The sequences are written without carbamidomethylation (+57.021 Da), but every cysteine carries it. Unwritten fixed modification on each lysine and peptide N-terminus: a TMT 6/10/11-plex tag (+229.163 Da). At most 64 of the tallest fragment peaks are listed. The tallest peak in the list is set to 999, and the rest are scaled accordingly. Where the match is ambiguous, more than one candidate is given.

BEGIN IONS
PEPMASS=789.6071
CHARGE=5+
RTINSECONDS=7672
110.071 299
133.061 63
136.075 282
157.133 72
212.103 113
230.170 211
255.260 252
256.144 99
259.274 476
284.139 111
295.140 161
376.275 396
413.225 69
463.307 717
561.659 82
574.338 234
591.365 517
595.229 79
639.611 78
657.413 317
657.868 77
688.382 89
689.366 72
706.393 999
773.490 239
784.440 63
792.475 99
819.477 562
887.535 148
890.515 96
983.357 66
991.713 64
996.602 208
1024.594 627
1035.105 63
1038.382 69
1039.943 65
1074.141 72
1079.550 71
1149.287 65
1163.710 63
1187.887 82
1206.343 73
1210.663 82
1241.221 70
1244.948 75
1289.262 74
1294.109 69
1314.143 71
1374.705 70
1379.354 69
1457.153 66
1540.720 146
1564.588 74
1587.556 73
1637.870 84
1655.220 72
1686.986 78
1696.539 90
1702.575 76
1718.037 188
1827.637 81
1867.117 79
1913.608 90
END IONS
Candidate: KADNHPWLGGTIYSMHQMDTPNTALDQSK (probable)
Calculated mass: 3942.9965 Da; Error: +0.7 ppm; Intensity explained: 58%; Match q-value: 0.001; Protein match: Uncharacterized protein (MGAL_10B064882, A0A8B6D8W8); Protein's organism: Mytilus galloprovincialis; Residues the ladder does not order: K1-D3, P6-T23
Interpreted peaks: 376.275: y(1), 463.307: y(2), 591.365: y(3), 706.393: y(4), 819.477: y(5), 890.515: y(6), 773.490: b(3), 887.535: b(4), 1024.594: b(5), 574.338: y(3)-NH3, 688.382: y(4)-H2O, 689.366: y(4)-NH3, 996.602: a(5), 212.103: PN internal, 256.144: PW-CO internal, 284.139: PW internal, 110.071: immonium H, 136.075: immonium Y, 230.170: whole tag

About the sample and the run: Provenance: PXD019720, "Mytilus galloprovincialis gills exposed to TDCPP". Organism(s): Mytilus galloprovincialis. Experimental condition: run type: fraction series; material: gills; mixed conditions: control, solvent control (acetone) and TDCPP 10 µg/L at 7 and 28 days; extract: high pH reversed-phase peptide fraction; fraction: fraction 7. The digest was prepared with trypsin. The mass spectrometer used for acquisition was LTQ Orbitrap Elite.